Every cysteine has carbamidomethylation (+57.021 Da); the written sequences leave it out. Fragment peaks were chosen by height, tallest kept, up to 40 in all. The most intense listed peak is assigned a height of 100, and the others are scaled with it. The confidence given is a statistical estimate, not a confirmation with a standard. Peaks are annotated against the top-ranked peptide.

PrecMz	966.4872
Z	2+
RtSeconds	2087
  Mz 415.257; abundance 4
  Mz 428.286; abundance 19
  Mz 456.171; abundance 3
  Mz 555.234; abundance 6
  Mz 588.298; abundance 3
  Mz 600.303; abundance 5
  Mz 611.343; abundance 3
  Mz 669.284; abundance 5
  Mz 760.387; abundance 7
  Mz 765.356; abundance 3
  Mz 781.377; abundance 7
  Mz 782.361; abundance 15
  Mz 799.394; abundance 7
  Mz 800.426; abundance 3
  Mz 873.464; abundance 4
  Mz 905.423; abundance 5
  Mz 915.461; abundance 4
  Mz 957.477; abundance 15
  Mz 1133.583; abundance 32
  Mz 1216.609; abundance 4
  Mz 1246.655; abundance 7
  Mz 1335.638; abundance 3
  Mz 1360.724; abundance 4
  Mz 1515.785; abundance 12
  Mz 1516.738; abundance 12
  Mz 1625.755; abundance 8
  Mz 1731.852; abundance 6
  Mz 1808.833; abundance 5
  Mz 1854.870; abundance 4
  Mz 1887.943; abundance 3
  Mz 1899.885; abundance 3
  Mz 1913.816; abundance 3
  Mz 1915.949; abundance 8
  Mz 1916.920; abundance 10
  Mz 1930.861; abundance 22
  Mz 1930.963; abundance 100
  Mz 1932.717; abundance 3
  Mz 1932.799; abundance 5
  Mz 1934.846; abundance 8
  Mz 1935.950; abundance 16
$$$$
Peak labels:
y11	1133.583
precursor-H2O(2+)	957.477
b7-NH3	782.361
y12	1246.655
b7-H2O	781.377
y8	760.387
b7	799.394
b5-NH3	555.234
b6-NH3	669.284
y13	1360.724
y9	873.464
b4-NH3	456.171
y6	588.298
Proposed sequence: QQTDVNLPYITADATGPK
Match probability: 90%
Theoretical neutral mass: 1930.9636 Da; Error: -2.0 ppm; Share of listed intensity explained: 29%; Cleavages seen: 6 of 17; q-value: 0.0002; Source protein: Chaperone protein DnaK (dnaK, P0A6Z0); Organism: Escherichia coli; Cleavage: one end was not made by the enzyme

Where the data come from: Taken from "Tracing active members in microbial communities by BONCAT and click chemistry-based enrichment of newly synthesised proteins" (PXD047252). The study's record names Saccharomyces cerevisiae and Escherichia coli str. K-12 substr. W3110. Experimental condition: extract: newly synthesised protein eluate (amino acid-blocked streptavidin beads). Protease: trypsin. These spectra were measured on Bruker Daltonics timsTOF series.